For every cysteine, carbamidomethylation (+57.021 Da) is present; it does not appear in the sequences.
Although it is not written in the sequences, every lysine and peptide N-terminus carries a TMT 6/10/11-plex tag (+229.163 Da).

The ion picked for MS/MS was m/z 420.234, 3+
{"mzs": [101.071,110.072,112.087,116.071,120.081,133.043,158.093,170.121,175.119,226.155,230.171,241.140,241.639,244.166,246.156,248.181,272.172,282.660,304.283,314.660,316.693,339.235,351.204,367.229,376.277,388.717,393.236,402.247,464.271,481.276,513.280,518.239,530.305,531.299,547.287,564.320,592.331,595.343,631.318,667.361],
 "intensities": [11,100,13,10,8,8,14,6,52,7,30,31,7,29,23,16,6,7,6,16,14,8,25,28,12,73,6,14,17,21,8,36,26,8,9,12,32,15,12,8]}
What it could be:
* YAQHQQVR - 99%
Modified residues: only the fixed ones
Formula: C52[13C]4H88N17[15N]O15
Intensity explained: 42%
Bond coverage: 6 of 7
Peptide ends: one end was not made by the enzyme
Residues whose order the peaks leave open: Q6-V7
Peaks accounted for: 175.119: y1 +R | 402.247: y3 +QV | 530.305: y4 +Q | 667.361: y5 +H | 393.236: b1 +Y | 464.271: b2 +A | 592.331: b3 +Q | 158.093: y1-NH3 | 513.280: y4-NH3 | 101.071: imm(Q) | 110.072: imm(H) | 112.087: imm(R-NH3) | 230.171: cleaved tag

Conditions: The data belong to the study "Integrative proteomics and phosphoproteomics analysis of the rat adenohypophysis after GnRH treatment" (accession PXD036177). Sample source (organism): Rattus norvegicus. Recorded for this sample: material: adenohypophysis; multiplexed conditions: negative control and GnRH (gonadorelin) treated. The proteins had been digested by trypsin. Instrument: Q Exactive HF; fragmentation: HCD.